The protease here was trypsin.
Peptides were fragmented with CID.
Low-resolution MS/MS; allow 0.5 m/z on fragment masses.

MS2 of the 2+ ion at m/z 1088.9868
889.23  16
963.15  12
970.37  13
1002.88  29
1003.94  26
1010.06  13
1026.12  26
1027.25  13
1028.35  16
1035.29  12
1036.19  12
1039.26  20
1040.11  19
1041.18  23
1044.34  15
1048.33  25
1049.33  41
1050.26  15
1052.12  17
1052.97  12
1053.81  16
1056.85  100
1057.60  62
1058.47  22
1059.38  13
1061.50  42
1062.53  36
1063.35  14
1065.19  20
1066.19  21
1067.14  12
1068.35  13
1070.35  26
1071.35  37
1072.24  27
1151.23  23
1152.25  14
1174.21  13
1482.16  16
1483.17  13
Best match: GDYFLVGHDFPSYM(+15.99)DAQAK (prob. 0.60)
Ion assignments: y9 1026.12, y17++ 1002.88, b8 889.23, b10 1151.23, y9 M+1 1027.25, b10 M+1 1152.25